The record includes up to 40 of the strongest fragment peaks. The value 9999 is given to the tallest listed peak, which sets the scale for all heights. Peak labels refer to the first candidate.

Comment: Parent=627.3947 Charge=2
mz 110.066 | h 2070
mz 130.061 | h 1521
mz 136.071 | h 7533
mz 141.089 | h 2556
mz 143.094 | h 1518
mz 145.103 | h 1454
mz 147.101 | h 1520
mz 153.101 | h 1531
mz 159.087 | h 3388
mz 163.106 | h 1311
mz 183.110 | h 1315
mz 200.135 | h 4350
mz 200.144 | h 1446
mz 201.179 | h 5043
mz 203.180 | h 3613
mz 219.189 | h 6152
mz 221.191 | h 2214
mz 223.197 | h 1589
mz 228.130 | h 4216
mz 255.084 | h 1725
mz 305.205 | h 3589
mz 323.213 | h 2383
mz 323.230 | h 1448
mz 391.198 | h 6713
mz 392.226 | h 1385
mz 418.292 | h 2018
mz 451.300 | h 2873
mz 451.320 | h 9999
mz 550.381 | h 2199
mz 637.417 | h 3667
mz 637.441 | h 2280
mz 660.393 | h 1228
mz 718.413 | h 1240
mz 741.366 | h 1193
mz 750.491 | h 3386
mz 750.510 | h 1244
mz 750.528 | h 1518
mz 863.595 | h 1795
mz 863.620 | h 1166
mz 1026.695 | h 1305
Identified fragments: 451.32: y1 +K[iTRAQ8plex] | 550.38: y2 +V | 637.42: y3 +S | 750.51: y4 +I | 863.60: y5 +I | 228.13: b2 +NL | 391.20: b3 +Y
Peptide: NLYIISVK[iTRAQ8plex] (prob. 0.99)
Calculated monoisotopic mass: 1252.7698 Da; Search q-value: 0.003; Observed mass: 1252.775 Da; Order taken from the database: N1-L2

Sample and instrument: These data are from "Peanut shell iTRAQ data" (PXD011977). Organism(s): Arachis hypogaea. Sample details: run type: fraction series; material: shell; extract: high-pH reversed-phase peptide fraction; itraq channels: mixed treatment conditions. Peptides were generated by digestion with trypsin. Data were collected on TripleTOF 5600.